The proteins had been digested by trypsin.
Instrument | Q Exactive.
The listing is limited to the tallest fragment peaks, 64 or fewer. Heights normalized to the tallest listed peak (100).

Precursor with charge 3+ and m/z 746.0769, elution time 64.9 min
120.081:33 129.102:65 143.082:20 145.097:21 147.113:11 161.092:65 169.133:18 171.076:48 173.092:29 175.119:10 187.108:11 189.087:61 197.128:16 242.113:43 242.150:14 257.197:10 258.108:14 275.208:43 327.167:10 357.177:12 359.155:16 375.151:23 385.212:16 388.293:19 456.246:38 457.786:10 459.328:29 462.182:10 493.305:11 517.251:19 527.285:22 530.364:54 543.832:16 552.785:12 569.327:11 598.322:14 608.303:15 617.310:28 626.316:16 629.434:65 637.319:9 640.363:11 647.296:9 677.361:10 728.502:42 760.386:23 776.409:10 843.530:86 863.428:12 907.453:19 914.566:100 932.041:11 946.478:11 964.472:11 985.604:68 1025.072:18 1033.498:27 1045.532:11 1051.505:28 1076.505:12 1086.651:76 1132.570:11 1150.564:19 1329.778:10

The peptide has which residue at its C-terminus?
K, that is, lysine.

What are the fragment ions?
147.113 (y(1)), 275.208 (y(2)), 388.293 (y(3)), 459.328 (y(4)), 530.364 (y(5)), 629.434 (y(6)), 728.502 (y(7)), 843.530 (y(8)), 914.566 (y(9)), 457.786 (y(9)++), 985.604 (y(10)), 493.305 (y(10)++), 1086.651 (y(11)), 543.832 (y(11)++), 1329.778 (y(14)), 189.087 (b(2)), 375.151 (b(4)), 462.182 (b(5)), 647.296 (b(7)), 760.386 (b(8)), 907.453 (b(9)), 964.472 (b(10)), 1051.505 (b(11)), 1150.564 (b(12)), 626.316 (b(13)++), 129.102 (y(1)-H2O), 257.197 (y(2)-H2O), 171.076 (b(2)-H2O), 242.113 (b(3)-H2O), 1033.498 (b(11)-H2O), 517.251 (b(11)-H2O++), 1132.570 (b(12)-H2O), 617.310 (b(13)-H2O++), 161.092 (a(2)), 143.082 (int(AA)), 145.097 (int(TA-CO)), 173.092 (int(TA)), 187.108 (int(SV)), 242.150 (int(VAA)), 258.108 (int(AAD)), 357.177 (int(AADV)), 359.155 (int(TAAD)), 385.212 (int(ADVV)), 120.081 (imm F)

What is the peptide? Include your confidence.
TSADSGKLFGSVTAADVVAAIKK (confident, 99%)

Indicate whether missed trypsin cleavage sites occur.
Uncut after K7 and K22; total 2.

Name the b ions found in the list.
b2, b4, b5, b7, b8, b9, b10, b11, b12 and b13.